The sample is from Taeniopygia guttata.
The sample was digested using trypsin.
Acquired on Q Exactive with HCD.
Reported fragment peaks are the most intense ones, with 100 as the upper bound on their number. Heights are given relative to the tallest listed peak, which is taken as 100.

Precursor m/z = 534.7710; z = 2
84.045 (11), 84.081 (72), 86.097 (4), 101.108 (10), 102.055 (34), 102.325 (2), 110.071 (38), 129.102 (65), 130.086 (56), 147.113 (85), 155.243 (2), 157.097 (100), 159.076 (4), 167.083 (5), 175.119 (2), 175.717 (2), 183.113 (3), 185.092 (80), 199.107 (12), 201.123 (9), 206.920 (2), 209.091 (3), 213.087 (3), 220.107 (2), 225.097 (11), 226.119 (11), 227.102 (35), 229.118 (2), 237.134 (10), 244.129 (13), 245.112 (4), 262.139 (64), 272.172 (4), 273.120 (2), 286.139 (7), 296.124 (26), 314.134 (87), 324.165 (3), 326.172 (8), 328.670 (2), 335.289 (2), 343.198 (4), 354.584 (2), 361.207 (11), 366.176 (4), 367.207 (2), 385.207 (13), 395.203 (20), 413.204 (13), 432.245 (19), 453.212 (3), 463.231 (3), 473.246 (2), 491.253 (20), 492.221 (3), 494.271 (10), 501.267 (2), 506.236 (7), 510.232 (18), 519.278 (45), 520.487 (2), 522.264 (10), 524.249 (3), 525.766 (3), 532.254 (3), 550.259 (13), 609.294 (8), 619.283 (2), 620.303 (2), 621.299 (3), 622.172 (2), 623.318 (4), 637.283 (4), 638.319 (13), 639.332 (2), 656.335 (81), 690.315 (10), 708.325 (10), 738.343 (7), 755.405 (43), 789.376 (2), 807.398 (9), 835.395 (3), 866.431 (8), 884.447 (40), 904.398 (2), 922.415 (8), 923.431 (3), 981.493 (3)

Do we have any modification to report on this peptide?
None.

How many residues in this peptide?
The peptide is 10 residues long.

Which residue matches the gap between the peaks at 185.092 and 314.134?
Here the gap is 129.042, a match for glutamate (E) with its residue mass of 129.043.

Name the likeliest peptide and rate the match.
1) SPEVHSAVDK: secure

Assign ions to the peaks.
84.045 = E-H2O immonium; 84.081 = K-NH3 immonium; 101.108 = K immonium; 102.055 = E immonium; 110.071 = H immonium; 129.102 = y1-H2O; 130.086 = y1-NH3; 147.113 = y1; 157.097 = a2; 159.076 = internal SA; 167.083 = b2-H2O; 185.092 = b2; 199.107 = internal PE-CO; 201.123 = internal EV-CO; 209.091 = internal PE-H2O; 225.097 = internal HS; 227.102 = internal PE; 229.118 = internal EV; 237.134 = internal VH; 244.129 = y2-H2O; 245.112 = y2-NH3; 262.139 = y2; 286.139 = a3; 296.124 = b3-H2O; 314.134 = b3; 324.165 = internal VHS; 326.172 = internal PEV; 328.670 = y6²⁺; 343.198 = y3-H2O; 361.207 = y3; 366.176 = internal EVH; 385.207 = a4; 395.203 = b8-H2O²⁺; 413.204 = b4; 432.245 = y4; 453.212 = internal EVHS; 463.231 = internal PEVH; 491.253 = y9²⁺; 501.267 = y5-H2O; 519.278 = y5; 522.264 = a5; 525.766 = parent-H2O²⁺; 532.254 = b5-H2O; 550.259 = b5; 619.283 = b6-H2O; 621.299 = internal PEVHSA; 638.319 = y6-H2O; 656.335 = y6; 690.315 = b7-H2O; 708.325 = b7; 755.405 = y7; 807.398 = b8; 866.431 = y8-H2O; 884.447 = y8; 922.415 = b9; 981.493 = y9

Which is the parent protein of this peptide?
Hemoglobin alpha, subunit D (HBAD, B5FXM1), residues 118 to 127.